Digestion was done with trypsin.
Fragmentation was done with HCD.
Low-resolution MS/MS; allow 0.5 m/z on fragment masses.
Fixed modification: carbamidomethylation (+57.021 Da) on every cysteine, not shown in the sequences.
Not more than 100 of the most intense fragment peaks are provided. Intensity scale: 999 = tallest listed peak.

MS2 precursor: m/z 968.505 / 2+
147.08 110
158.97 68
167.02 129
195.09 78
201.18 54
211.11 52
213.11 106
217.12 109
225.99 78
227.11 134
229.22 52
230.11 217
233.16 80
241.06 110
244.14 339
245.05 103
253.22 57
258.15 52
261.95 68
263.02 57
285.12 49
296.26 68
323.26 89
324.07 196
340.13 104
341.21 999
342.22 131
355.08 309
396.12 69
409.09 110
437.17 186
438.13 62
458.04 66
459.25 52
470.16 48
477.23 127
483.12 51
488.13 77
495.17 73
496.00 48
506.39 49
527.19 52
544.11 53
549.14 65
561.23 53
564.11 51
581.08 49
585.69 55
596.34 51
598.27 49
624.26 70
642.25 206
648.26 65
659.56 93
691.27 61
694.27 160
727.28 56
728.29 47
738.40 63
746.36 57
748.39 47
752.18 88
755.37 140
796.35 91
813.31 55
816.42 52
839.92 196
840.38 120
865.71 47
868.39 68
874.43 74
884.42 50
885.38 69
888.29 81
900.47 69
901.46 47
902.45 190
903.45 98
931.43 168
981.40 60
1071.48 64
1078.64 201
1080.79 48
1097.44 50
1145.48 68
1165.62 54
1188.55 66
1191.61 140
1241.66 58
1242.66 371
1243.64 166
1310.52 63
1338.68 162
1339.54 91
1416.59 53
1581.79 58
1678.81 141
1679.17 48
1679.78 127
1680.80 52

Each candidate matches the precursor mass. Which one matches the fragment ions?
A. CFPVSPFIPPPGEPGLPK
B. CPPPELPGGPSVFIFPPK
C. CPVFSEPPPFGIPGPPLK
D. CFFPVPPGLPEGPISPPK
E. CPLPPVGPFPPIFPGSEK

Result: B, CPPPELPGGPSVFIFPPK. Count of matched b and y ions: 4 for A, 16 for B, 5 for C, 8 for D and 6 for E.

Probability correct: 0.99
Identified fragments: {"y3": 341.21, "y12": 1242.66, "y2": 244.14, "b3": 355.08, "a2": 230.11, "y3-NH3": 324.07, "y16²⁺": 839.92, "y12 13C": 1243.64, "y13-NH3": 1338.68, "b6": 694.27, "y16": 1678.81, "y2-NH3": 227.11, "y1": 147.08, "b2-NH3": 241.06, "y13-NH3 13C": 1339.54, "y3-H2O": 323.26, "y4": 488.13, "b12": 1188.55, "y15": 1581.79, "b2": 258.15, "b5": 581.08, "y4-H2O": 470.16, "y6": 748.39}